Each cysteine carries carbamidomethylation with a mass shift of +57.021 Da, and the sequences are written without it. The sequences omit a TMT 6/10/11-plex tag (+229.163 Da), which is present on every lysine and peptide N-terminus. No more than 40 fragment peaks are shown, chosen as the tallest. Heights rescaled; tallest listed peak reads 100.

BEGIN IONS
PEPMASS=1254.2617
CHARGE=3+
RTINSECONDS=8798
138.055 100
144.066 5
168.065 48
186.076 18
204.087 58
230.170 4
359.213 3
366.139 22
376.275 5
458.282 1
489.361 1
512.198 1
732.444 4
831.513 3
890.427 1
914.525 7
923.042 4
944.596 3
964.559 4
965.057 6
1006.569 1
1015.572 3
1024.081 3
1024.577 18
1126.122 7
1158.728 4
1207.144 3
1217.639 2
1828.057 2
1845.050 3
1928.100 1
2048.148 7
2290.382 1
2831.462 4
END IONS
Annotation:
* 138.055 = oxonium HexNAc fragment
* 144.066 = oxonium HexNAc fragment
* 168.065 = oxonium HexNAc-2H2O
* 186.076 = oxonium HexNAc-H2O
* 204.087 = oxonium HexNAc
* 230.170 = cleaved tag
* 359.213 = b1+
* 366.139 = oxonium HexHexNAc
* 376.275 = y1+
* 458.282 = b2+
* 489.361 = y2+
* 512.198 = oxonium HexHexNAcFuc
* 732.444 = y4+
* 831.513 = y5+
* 923.042 = Y0++
* 944.596 = y6+
* 1024.577 = Y1++
* 1126.122 = Y2++
* 1158.728 = y8+
* 1207.144 = Y3++
* 2048.148 = Y1+
Peptide matches: {"EVNDTLLVNELK plus an N-glycan near 1915 Da; its composition is open, taking the precursor as the M+1 isotope peak": 0.90}
Precursor neutral mass: 3759.763 Da

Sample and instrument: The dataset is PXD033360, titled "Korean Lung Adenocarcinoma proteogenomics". Sample source (organism): Homo sapiens. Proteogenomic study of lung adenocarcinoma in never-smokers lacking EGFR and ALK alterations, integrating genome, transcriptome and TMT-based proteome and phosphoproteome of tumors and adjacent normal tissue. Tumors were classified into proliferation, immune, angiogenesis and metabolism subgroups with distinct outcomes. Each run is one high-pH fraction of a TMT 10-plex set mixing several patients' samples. Experimental condition: material: lung tissue; clinical group: never-smoker lung adenocarcinoma without EGFR or ALK alteration; extract: tryptic peptides, high-pH reversed-phase fraction, global proteome; fraction: 3. Proteins were proteolysed with trypsin. Precursors were fragmented using HCD; instrument: Q Exactive.